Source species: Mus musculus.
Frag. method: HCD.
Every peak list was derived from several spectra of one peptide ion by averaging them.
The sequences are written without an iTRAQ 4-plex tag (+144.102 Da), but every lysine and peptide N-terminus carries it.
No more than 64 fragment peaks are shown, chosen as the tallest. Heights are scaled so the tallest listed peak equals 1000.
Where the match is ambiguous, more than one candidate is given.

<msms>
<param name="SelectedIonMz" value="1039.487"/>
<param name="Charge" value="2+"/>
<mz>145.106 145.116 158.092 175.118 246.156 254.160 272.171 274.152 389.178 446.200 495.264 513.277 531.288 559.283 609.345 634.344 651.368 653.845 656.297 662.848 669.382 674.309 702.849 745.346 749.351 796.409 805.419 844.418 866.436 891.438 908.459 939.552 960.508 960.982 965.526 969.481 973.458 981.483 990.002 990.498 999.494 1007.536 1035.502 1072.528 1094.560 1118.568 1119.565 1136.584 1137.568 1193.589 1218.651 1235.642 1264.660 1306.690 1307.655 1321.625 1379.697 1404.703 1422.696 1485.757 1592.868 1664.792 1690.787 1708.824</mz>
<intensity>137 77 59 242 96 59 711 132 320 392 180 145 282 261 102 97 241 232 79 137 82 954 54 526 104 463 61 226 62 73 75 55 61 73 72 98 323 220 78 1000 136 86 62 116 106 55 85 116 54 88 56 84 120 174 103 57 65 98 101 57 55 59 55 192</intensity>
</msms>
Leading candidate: EDGIDAVEVAADRPGS(ph)PR
Chance of being right: 0.99
Chemical formula: C80[13C]3H137N25[15N]O34P | Calculated monoisotopic mass: 2076.9599 Da | Bond coverage: 12 of 17 | Source protein: Splicing regulator SDE2 (Sde2, Q8K1J5) | Species: Mus musculus | Residues whose order the peaks leave open: A10-D12, R13-S16
Labelled peaks: 145.106 (intact tag), 158.092 (y1-NH3+), 175.118 (y1+), 246.156 (a1+), 254.160 (y2-H2O+), 272.171 (y2+), 274.152 (b1+), 389.178 (b2+), 446.200 (b3+), 495.264 (y5-H3PO4+), 531.288 (a4+), 559.283 (b4+), 651.368 (y6-H3PO4+), 653.845 (y13-H3PO4++), 656.297 (b5-H2O+), 674.309 (b5+), 745.346 (b6+), 749.351 (y6+), 796.409 (y16-H3PO4++), 844.418 (b7+), 908.459 (y9-H3PO4+), 973.458 (b8+), 990.498 (p-H3PO4++), 1007.536 (y10-H3PO4+), 1072.528 (b9+), 1136.584 (y11-H3PO4+), 1235.642 (y12-H3PO4+), 1306.690 (y13-H3PO4+), 1708.824 (b16-H3PO4+)